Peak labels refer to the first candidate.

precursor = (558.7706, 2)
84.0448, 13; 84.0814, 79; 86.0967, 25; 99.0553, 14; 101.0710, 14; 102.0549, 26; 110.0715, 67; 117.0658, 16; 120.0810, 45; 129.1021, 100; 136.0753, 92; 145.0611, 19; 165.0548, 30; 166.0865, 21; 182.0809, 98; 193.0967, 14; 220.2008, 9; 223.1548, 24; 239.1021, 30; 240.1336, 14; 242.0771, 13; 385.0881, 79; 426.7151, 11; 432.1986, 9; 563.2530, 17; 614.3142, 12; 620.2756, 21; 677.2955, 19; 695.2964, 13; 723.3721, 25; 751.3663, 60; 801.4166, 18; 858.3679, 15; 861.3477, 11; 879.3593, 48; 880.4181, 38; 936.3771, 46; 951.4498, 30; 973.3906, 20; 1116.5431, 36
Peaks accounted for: imm E-H2O 84.04; imm K-NH3 84.08; imm L/I 86.10; imm Q 101.07; imm E 102.05; imm H 110.07; imm F 120.08; y1+ 166.09; b2-NH3+ 240.13; b7-NH3++ 432.20; b5+ 614.31; b6+ 751.37; b7+ 880.42; b8+ 951.45
Hits:
#1 KQLEDHEAF (prob. 0.99)
PTMs: none | Elemental formula: C49H73N13O17 | Calculated monoisotopic mass: 1115.5247 Da | Mass error: +1.7 ppm | Explained intensity: 35% | Bonds covered: 4 of 8 | Species: Homo sapiens | Order not fixed by the main ion series: K1-D5

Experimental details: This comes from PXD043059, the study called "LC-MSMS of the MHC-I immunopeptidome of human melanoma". Biological source: Homo sapiens. The sample: extract: MHC class I immunoprecipitated peptides. The peptides were analyzed without enzymatic digestion. Measured on orbitrap.